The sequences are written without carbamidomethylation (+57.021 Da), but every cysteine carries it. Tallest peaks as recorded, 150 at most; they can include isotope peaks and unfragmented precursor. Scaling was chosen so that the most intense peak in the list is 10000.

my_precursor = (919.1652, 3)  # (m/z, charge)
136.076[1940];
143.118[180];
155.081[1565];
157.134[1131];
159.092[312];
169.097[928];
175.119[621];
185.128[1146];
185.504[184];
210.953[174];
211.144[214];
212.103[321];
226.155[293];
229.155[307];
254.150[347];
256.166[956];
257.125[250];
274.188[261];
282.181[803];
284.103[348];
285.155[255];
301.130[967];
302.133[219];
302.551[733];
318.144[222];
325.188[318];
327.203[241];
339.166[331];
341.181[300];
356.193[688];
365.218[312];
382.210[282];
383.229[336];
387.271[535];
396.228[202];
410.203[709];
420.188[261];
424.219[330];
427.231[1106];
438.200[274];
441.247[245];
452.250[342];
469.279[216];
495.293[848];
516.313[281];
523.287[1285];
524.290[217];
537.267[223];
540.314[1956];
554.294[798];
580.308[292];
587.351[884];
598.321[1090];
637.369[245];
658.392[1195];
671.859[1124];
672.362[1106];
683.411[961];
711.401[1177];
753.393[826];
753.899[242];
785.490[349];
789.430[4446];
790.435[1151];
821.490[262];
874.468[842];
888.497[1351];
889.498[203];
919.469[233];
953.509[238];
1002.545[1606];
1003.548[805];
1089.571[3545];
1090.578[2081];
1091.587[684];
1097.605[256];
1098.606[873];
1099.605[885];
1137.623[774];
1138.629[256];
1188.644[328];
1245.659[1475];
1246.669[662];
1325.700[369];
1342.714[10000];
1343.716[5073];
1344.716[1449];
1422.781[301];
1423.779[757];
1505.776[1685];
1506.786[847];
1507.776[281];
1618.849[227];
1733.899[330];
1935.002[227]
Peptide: AIAANVPAITTGGIYPGVSNVMAAELVR, firm
PTMs: none
Elemental formula: C122H203N33O37S
Calculated monoisotopic mass: 2754.4738 Da
Precursor error: -0.0 ppm
Explained intensity: 78%
Backbone bonds with an ion: 22 of 27
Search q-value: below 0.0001
Source protein: Saccharopine dehydrogenase NADP binding domain-containing protein (KK1_021672, A0A151TLY9)
Organism: Cajanus cajan
Stretches of unproven order: A1-I2, A8-I9, T10-G13
Fragment matches: 136.08 -> Imm-Y; 155.08 -> internal-PG; 157.13 -> a2; 169.10 -> internal-PA; 175.12 -> y1; 185.13 -> b2; 254.15 -> internal-PGV; 256.17 -> b3; 257.13 -> internal-AAN; 274.19 -> y2; 282.18 -> internal-PAI; 285.16 -> internal-ANV; 318.14 -> internal-YPG; 327.20 -> b4; 341.18 -> internal-PGVS; 356.19 -> internal-AANV; 382.21 -> internal-ANVP; 383.23 -> internal-PAIT; 387.27 -> y3; 424.22 -> b5-NH3; 441.25 -> b5; 516.31 -> y4; 523.29 -> b6-NH3; 524.29 -> b6-NH3 isotope; 540.31 -> b6; 554.29 -> internal-PGVSNV; 587.35 -> y5; 637.37 -> b7; 658.39 -> y6; 671.86 -> y13 2+; 672.36 -> y13 2+ isotope; 753.39 -> y14 2+; 753.90 -> y14 2+ isotope; 789.43 -> y7; 790.44 -> y7 isotope; 821.49 -> b9; 888.50 -> y8; 889.50 -> y8 isotope; 1002.55 -> y9; 1003.55 -> y9 isotope; 1089.57 -> y10; 1090.58 -> y10 isotope; 1091.59 -> y10 2nd isotope; 1137.62 -> b13; 1138.63 -> b13 isotope; 1188.64 -> y11; 1245.66 -> y12; 1246.67 -> y12 isotope; 1325.70 -> y13-NH3; 1342.71 -> y13; 1343.72 -> y13 isotope; 1344.72 -> y13 2nd isotope; 1505.78 -> y14; 1506.79 -> y14 isotope; 1618.85 -> y15; 1935.00 -> y19

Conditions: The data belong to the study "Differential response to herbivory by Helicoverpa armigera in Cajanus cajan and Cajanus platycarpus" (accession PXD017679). Source species: Cajanus cajan. Sample details: material: leaf. For digestion, trypsin was used. Instrument of acquisition: Q Exactive HF.